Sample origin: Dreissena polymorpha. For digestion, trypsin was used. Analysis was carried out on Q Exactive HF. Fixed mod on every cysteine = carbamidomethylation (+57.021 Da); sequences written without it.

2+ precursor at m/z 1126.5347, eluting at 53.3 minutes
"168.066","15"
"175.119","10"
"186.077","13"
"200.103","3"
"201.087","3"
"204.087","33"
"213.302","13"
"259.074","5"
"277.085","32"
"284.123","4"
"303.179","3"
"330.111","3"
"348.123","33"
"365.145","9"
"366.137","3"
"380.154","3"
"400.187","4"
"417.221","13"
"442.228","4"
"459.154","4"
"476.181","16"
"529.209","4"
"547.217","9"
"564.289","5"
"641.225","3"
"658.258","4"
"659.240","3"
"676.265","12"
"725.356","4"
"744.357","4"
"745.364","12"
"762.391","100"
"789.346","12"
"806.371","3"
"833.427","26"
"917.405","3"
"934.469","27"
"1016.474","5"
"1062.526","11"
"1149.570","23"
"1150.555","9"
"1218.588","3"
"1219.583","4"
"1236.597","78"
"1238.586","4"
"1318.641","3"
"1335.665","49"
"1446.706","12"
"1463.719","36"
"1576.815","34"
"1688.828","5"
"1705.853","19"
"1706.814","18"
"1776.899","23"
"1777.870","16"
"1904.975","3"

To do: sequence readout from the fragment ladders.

The 2+ precursor at m/z 1126.5347 corresponds to a neutral mass of 2251.055 Da.

The y series goes from the C-terminus, and its starting value is water plus a proton (19.018):
y1 175.119: +156.101 = R
y2 303.179: +128.060 = Q
y3 417.221: +114.042 = N
y4 564.289: +147.068 = F
y6 762.391: +198.102 = a gap that fits P + T (order open)
y7 833.427: +71.036 = A
y8 934.469: +101.042 = T
y9 1062.526: +128.057 = Q
y10 1149.570: +87.044 = S
y11 1236.597: +87.027 = S
y12 1335.665: +99.068 = V
y13 1463.719: +128.054 = Q
y14 1576.815: +113.096 = L/I
y15 1705.853: +129.038 = E
y16 1776.899: +71.046 = A
From the end of the y ladder to the whole peptide (MH+): 475.16 = residues not identified by this step

Stepping through the b ions from the N-terminus, beginning from a proton (1.007):
b2 277.085: +276.078 = a gap that fits E + M(+15.99) (order open)
b3 348.123: +71.038 = A
b4 476.181: +128.058 = Q
b5 547.217: +71.036 = A
b6 676.265: +129.048 = E
b7 789.346: +113.081 = L/I
b8 917.405: +128.059 = Q
b9 1016.474: +99.069 = V

Combined: {276.078}AQAELQVSSQTA{198.102}FNQR. These steps give only the mass of each gap. Leu and Ile weigh the same, so both are written L.

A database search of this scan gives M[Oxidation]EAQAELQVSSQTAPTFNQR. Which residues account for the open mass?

The gap of 276.078 is M[Oxidation]E, calculated 276.078.
The gap of 198.102 is PT, calculated 198.100.
Total: 2251.054 Da calculated, 2251.055 Da from the precursor.

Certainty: confident
Peak assignments:
175.119 → y1
200.103 → int AQ
201.087 → int EA
259.074 → b2-H2O
277.085 → b2
284.123 → b3-CH4SO
303.179 → y2
330.111 → b3-H2O
348.123 → b3
417.221 → y3
442.228 → int QAEL
459.154 → b4-NH3
476.181 → b4
529.209 → b5-H2O
547.217 → b5
564.289 → y4
658.258 → b6-H2O
659.240 → b6-NH3
676.265 → b6
745.364 → y6-NH3
762.391 → y6
789.346 → b7
833.427 → y7
917.405 → b8
934.469 → y8
1016.474 → b9
1062.526 → y9
1149.570 → y10
1218.588 → y11-H2O
1219.583 → y11-NH3
1236.597 → y11
1318.641 → y12-NH3
1335.665 → y12
1446.706 → y13-NH3
1463.719 → y13
1576.815 → y14
1688.828 → y15-NH3
1705.853 → y15
1776.899 → y16